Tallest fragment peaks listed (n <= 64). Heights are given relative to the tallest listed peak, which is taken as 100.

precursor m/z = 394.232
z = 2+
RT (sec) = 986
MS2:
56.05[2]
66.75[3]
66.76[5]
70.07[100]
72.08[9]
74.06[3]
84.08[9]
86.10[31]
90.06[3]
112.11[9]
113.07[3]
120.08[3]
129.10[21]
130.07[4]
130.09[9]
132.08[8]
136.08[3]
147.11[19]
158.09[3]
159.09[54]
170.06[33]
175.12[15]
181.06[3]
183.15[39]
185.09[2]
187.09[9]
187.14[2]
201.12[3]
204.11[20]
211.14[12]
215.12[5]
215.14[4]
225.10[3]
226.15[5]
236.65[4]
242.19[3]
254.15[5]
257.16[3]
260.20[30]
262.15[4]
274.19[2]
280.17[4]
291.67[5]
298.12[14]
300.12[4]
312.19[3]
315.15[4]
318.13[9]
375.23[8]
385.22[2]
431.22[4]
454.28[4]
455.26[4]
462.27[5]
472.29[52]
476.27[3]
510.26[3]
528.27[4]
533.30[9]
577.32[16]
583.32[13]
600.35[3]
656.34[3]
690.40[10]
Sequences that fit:
1. SLTEPLK, probability 0.50
2. PLTTDLK, probability 0.20
Different peptides fit this precursor.
Neutral mass: 786.449 Da
Peak annotations (first sequence): immonium P (70.07), immonium T (74.06), immonium K-17 (84.08), immonium L/I (86.10), y1-18 (129.10), y1-17 (130.09), y1 (147.11), b2 (201.12), y2-18 (242.19), y2 (260.20), prec-18^2 (385.22), b4 (431.22), b5-18 (510.26), b5 (528.27)

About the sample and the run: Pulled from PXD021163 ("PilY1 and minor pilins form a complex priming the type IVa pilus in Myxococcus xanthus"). Sample organism: Myxococcus xanthus DK 1622. The protein sample was treated with trypsin for digestion. Tandem mass spectra were obtained on Q Exactive.